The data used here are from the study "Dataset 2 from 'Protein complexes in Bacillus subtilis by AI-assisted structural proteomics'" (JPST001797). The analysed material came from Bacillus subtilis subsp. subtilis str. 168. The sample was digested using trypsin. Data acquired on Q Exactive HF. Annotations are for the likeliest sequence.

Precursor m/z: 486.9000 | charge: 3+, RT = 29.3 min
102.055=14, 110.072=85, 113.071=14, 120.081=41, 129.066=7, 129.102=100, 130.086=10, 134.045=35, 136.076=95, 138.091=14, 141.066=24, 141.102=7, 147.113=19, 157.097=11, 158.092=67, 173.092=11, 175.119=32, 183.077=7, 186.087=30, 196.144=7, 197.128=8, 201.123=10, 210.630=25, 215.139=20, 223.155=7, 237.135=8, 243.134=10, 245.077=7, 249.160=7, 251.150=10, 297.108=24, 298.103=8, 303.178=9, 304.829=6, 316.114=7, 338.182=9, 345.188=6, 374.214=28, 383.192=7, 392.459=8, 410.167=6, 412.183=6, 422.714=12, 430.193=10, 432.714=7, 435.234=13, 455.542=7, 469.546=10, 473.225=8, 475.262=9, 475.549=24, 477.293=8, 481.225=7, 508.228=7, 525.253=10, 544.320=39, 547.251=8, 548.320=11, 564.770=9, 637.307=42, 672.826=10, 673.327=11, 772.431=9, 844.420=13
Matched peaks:
134.045	y1 +D
297.108	y2 +Y
547.251	y4 +HI
844.420	y7 +PTV
422.714	y7++
637.307	y11++
672.826	y12++ +A
186.087	b2 +NA
525.253	b10++
158.092	a2
481.225	p-NH3+++
338.182	TVH internal
430.193	GDKE internal
435.234	PTVH internal
548.320	PTVHI internal
102.055	Imm-E
110.072	Imm-H
136.076	Imm-Y
673.327	y12++ 13C
Interpretation: NAGDKEPTVHIYD
Probability correct: 99%
Modified residues: none
Calculated mass: 1457.6787 Da
Intensity explained: 44%
Backbone bonds with an ion: 7 of 12
Organism: Bacillus subtilis
Observed mass: 1457.678 Da
Residues whose order the peaks leave open: G3-E6, P7-V9